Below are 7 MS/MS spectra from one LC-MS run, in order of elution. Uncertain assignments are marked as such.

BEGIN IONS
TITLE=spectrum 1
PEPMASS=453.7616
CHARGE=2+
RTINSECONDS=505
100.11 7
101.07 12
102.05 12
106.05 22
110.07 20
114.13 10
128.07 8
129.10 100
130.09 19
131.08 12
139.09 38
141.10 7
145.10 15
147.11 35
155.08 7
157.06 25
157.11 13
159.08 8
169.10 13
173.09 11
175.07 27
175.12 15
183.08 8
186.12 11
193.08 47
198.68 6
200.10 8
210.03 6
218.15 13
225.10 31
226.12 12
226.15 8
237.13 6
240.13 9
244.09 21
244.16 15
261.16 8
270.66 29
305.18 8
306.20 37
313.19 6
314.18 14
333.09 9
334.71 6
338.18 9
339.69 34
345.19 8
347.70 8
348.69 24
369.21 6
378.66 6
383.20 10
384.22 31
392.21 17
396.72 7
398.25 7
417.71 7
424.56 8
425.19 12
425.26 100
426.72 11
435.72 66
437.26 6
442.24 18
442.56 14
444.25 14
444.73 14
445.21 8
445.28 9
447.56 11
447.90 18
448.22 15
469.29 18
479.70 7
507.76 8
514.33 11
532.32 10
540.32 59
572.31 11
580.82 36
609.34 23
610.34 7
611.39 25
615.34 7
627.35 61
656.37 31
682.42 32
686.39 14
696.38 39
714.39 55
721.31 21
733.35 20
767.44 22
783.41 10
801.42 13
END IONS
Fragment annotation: -
Best hit: not identified
Measured neutral mass: 905.509 Da
A peptide near this m/z would explain some peaks: RAAVAASSSS (2+, m/z 453.74): 106.05 is y1; 193.08 is y2; 398.25 is b4; 469.29 is b5; 540.32 is b6; 627.35 is b7; 714.39 is b8; 801.42 is b9

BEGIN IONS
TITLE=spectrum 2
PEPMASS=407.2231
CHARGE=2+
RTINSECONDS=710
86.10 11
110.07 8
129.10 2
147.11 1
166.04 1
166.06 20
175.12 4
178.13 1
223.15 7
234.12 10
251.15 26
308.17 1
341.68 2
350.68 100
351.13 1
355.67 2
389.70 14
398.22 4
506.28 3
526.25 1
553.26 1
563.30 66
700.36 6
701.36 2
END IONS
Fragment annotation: 175.12 is y1 +R; 506.28 is y4 +SML; 563.30 is y5 +G; 700.36 is y6 +H; 350.68 is y6^2; 251.15 is b2 +IH; 308.17 is b3 +G; 526.25 is b5 +SM; 341.68 is y6-18^2; 223.15 is a2; 398.22 is precursor-18^2; 86.10 is imm(L/I); 110.07 is imm(H)
Best hit: IHGSMLR, highly likely, 90%
Mass error: -1.3 ppm | Protein match: Zinc finger and BTB domain-containing protein 20 (Zbtb20, Q8K0L9) | Measured neutral mass: 812.432 Da

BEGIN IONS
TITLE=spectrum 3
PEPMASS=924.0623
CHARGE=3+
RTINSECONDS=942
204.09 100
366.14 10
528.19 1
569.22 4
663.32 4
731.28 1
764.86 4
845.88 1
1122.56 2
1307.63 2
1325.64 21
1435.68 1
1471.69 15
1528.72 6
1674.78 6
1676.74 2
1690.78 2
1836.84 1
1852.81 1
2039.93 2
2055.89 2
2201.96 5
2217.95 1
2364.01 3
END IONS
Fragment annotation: -
Best hit: unknown
Measured neutral mass: 2769.165 Da

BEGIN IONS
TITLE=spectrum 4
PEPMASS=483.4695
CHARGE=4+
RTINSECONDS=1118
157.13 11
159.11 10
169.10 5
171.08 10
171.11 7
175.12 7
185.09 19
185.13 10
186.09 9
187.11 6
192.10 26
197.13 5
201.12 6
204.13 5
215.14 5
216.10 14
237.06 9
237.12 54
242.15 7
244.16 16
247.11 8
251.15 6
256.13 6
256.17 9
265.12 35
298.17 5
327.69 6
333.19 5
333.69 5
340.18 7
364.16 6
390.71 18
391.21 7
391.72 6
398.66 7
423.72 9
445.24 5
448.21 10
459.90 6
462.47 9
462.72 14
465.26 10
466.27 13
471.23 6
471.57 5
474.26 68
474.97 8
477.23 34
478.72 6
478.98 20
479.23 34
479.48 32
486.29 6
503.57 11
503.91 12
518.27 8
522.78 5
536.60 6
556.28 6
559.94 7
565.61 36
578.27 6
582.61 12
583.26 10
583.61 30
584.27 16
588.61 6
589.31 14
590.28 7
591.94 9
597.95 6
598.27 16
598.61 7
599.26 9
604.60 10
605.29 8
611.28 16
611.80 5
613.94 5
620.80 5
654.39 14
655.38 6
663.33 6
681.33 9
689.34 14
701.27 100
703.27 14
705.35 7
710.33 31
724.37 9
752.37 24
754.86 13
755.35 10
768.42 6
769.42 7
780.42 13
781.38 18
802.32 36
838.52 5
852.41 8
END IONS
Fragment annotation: -
Best hit: no confident match
Measured neutral mass: 1929.849 Da

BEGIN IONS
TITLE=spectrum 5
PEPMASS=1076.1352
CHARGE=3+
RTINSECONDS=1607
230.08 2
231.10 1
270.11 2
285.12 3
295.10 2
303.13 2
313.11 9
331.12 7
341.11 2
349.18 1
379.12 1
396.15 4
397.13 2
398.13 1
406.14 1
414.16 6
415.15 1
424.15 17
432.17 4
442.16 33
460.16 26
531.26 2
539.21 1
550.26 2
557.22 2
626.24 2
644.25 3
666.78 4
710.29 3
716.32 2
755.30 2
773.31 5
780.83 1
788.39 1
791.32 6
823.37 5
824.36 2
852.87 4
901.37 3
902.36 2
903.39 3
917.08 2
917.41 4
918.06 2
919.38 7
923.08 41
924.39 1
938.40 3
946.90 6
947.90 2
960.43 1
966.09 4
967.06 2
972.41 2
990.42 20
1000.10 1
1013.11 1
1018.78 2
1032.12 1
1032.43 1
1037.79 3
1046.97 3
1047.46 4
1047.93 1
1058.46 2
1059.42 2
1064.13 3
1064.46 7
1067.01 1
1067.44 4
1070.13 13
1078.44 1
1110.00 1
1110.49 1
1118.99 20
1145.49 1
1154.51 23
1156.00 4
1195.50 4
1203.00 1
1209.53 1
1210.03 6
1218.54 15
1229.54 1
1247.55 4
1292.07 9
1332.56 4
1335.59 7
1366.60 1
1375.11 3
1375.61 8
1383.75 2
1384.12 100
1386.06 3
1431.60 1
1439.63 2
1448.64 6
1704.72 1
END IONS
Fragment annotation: -
Best hit: no reliable match
Measured neutral mass: 3225.384 Da

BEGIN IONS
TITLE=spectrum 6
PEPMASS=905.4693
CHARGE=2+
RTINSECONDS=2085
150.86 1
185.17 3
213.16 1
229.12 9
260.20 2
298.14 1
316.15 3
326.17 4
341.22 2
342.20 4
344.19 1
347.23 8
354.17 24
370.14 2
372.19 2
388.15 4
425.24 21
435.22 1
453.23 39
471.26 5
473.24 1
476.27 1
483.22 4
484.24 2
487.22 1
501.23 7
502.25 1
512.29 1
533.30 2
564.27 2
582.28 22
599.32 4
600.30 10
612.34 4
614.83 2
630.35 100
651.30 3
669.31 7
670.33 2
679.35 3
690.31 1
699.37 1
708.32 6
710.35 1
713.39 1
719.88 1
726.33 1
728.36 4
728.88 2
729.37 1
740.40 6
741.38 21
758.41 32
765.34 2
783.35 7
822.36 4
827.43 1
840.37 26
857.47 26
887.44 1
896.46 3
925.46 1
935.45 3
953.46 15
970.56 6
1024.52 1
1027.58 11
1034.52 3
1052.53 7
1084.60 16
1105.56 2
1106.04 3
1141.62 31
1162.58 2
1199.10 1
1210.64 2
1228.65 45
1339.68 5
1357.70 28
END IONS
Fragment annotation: -
Best hit: no confident match
Measured neutral mass: 1808.924 Da

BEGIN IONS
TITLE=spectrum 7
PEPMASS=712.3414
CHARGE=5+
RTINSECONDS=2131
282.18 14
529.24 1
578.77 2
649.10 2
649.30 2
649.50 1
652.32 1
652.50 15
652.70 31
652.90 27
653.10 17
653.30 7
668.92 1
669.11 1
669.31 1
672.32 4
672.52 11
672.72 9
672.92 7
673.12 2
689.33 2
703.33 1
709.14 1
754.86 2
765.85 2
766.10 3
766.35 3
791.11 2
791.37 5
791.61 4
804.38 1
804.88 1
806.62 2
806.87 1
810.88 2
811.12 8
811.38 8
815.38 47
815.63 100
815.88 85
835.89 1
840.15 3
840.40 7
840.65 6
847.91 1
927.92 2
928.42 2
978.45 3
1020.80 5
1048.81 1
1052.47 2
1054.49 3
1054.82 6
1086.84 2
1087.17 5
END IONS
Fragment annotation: 689.33 is y11^2; 754.86 is y12^2 +M; 804.38 is y13^2 +V; 847.91 is y14^2 +S; 927.92 is y15^2 +C(+57.02); 978.45 is y16^2 +T; 1020.80 is y25^3; 1054.49 is y26^3 +T; 1086.84 is y27^3 +P; 652.50 is y27^5; 672.32 is y28^5 +V; 282.18 is b3-18; 652.70 is y27^5 iso1; 652.90 is y27^5 iso2; 653.10 is y27^5 iso3; 672.52 is y28^5 iso1; 672.72 is y28^5 iso2; 672.92 is y28^5 iso3; 804.88 is y13^2 iso1; 928.42 is y15^2 iso1; 1054.82 is y26^3 iso1; 1087.17 is y27^3 iso1
Best hit: LSVPTSEWQRGDVFTC(+57.02)SVMHEALHNHYTQK, highly likely, 90%
Mass error: +2.5 ppm | Measured neutral mass: 3556.671 Da

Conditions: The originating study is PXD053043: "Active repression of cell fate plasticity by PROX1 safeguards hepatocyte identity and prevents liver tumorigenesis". The sample derives from Mus musculus. Recorded for this sample: strain: C57BL/6N; extract: nuclear lysate immunoprecipitation. Enzymatic digestion was performed using trypsin. Mass spectrometer: Orbitrap Exploris 480. Fragmentation method: HCD.